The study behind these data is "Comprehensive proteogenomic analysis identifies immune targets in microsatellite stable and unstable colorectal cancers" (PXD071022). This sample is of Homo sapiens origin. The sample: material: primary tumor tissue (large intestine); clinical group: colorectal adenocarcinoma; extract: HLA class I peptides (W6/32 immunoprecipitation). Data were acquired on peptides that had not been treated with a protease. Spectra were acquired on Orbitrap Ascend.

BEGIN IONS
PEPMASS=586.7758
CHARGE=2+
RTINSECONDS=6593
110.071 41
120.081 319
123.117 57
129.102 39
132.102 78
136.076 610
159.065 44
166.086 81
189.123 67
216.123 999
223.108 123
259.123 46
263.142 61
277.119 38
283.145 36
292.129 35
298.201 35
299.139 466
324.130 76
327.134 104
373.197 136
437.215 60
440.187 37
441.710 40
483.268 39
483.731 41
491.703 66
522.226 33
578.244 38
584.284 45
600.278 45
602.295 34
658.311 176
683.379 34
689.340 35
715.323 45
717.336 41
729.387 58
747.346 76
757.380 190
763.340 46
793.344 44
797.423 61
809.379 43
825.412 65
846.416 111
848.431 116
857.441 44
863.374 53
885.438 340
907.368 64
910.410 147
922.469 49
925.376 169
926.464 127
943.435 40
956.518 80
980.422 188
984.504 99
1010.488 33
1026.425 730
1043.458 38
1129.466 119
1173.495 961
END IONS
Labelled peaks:
110.071: immonium H
120.081: immonium F
132.102: y1
136.076: immonium Y
263.142: y2
299.139: a2
324.130: internal GEH
327.134: b2
437.215: internal GEHL
763.340: b6
846.416: y7
910.410: b7
Peptide matches:
1. YYGEHLFML, probability 90%
PTMs: none; Monoisotopic mass: 1171.5372 Da; Precursor mass error: -0.1 ppm; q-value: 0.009; Source protein: Nucleolar protein 11 (NOL11, Q9H8H0); Position in protein: 313-321; Neutral mass: 1171.537 Da; Residues whose order the peaks leave open: G3-L6